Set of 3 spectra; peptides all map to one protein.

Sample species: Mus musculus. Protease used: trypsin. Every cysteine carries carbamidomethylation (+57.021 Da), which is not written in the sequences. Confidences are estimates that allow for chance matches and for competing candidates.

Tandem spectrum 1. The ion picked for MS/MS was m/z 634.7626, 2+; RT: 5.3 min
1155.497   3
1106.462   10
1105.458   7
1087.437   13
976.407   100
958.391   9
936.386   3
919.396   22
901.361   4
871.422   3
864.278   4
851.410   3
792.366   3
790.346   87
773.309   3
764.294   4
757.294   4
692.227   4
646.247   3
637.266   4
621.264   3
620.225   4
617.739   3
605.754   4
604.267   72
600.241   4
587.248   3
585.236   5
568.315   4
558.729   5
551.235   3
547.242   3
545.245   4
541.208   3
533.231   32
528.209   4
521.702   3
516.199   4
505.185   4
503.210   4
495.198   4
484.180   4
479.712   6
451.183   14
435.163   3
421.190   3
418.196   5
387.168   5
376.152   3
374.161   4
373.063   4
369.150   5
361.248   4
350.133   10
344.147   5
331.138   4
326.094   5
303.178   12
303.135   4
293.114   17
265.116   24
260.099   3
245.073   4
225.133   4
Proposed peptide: YEGEWADDQR (confidence 0.99)
Peak identities: 265.116 (a2), 293.114 (b2), 303.178 (y2), 350.133 (b3), 387.168 (y6-NH3++), 479.712 (y8-H2O++), 516.199 (y4-NH3), 533.231 (y4), 587.248 (y5-NH3), 604.267 (y5), 773.309 (y6-NH3), 790.346 (y6), 919.396 (y7), 958.391 (y8-H2O), 976.407 (y8), 1087.437 (y9-H2O), 1105.458 (y9), 1106.462 (y9 isotope)

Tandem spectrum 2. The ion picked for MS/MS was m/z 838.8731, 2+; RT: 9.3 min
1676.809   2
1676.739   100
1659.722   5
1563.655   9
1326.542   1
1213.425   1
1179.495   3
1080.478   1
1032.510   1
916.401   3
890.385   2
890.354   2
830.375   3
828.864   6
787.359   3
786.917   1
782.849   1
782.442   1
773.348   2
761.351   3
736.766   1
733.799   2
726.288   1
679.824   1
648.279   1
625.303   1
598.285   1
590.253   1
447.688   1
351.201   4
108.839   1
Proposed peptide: LPNGDTYEGSYEFGK (confidence 0.99)
Peak identities: 351.201 (y3), 598.285 (b6), 648.279 (y11++), 733.799 (y13++), 787.359 (y7), 890.385 (b8), 916.401 (y8), 1179.495 (b11-H2O), 1326.542 (b12), 1563.655 (y14), 1676.739 (precursor)

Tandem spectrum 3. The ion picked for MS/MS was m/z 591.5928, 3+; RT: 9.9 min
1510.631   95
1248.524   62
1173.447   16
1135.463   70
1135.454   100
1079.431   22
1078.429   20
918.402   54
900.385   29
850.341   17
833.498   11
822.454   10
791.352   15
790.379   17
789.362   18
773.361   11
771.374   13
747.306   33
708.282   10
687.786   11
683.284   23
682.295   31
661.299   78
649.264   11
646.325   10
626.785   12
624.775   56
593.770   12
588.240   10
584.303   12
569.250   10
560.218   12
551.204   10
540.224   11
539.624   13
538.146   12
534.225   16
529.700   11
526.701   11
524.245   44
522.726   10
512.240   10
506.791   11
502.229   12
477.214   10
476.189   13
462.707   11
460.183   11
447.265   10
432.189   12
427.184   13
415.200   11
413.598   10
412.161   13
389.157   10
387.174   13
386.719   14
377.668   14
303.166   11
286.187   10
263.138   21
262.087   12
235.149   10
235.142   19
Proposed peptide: YVFDIGCEQHGEYR (confidence 0.99)
Peak identities: 235.142 (a2), 263.138 (b2), 460.183 (internal-IGCE), 524.245 (y4), 624.775 (y10++), 661.299 (y5), 747.306 (y12-NH3++), 789.362 (y6), 900.385 (y7-H2O), 918.402 (y7), 1078.429 (y8), 1079.431 (y8 isotope), 1135.454 (y9), 1248.524 (y10), 1510.631 (y12)

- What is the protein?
  Radial spoke head 1 homolog (Rsph1, Q8VIG3).

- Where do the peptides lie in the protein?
  LPNGDTYEGSYEFGK (38-52), YEGEWADDQR (90-99), YVFDIGCEQHGEYR (174-187).

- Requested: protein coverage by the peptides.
  The sequence coverage is 39 of 301 residues, equal to 13%.